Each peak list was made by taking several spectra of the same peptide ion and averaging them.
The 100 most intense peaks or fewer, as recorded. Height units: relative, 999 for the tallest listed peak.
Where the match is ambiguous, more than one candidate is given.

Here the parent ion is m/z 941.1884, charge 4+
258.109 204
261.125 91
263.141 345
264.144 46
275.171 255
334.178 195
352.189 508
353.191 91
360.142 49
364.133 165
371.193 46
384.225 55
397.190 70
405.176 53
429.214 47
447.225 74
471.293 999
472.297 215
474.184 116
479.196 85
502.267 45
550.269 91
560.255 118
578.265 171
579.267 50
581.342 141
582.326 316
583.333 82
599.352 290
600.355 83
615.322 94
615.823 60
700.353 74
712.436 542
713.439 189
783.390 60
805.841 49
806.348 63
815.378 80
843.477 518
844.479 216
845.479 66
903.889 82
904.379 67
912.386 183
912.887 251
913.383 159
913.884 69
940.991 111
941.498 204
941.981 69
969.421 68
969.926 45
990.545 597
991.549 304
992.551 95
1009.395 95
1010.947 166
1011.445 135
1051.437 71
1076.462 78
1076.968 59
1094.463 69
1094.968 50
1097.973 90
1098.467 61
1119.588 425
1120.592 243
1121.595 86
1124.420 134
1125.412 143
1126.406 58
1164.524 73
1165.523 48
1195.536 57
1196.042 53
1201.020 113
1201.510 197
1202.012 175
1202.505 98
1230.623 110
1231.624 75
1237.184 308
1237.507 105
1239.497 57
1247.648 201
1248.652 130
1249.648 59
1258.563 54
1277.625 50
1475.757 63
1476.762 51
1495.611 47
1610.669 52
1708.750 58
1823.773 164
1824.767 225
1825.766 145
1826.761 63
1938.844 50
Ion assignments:
y3 +GAK: 275.171
y5 +PV: 471.293
y6 +Q: 599.352
y7 +I: 712.436
y8 +M: 843.477
y9 +F: 990.545
y10 +E: 1119.588
y11 +Q: 1247.648
y13 +DI: 1475.757
b4: 479.196
b5 +V: 578.265
b9: 1051.437
b10 +I: 1164.524
b20++: 1094.463
b22++ +VD: 1201.510
y6-NH3: 582.326
y11-NH3: 1230.623
y11-H2O++: 615.322
b3-H2O: 364.133
b5-H2O: 560.255
a5: 550.269
int(QE): 258.109
int(PMM): 360.142
int(IQE): 371.193
int(QEF): 405.176
int(PMMN): 474.184
int(PMMNII): 700.353
y5 isotope: 472.297
b5 isotope: 579.267
y6-NH3 isotope: 583.333
y6 isotope: 600.355
y11-H2O++ isotope: 615.823
y7 isotope: 713.439
y8 isotope: 844.479
y8 2nd isotope: 845.479
y9 isotope: 991.549
y9 2nd isotope: 992.551
b20++ isotope: 1094.968
y10 isotope: 1120.592
y10 2nd isotope: 1121.595
b10 isotope: 1165.523
b22++ isotope: 1202.012
b22++ 2nd isotope: 1202.505
y11-NH3 isotope: 1231.624
y11 isotope: 1248.652
y11 2nd isotope: 1249.648
y13 isotope: 1476.762
Candidate: YSMPVPMMNIIN[Deamidated]GGEHADNN[Deamidated]VDIQEFMIQPVGAK
Reliability: low
Alternative assignments: YSMPVPMMNIIN[Deamidated]GGEHADN[Deamidated]NVDIQEFMIQPVGAK (low); YSMPVPMMNIINGGEHADN[Deamidated]N[Deamidated]VDIQEFMIQPVGAK (very low)
Protein's organism: Escherichia coli

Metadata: Taxon: Escherichia coli. Fragmentation = HCD.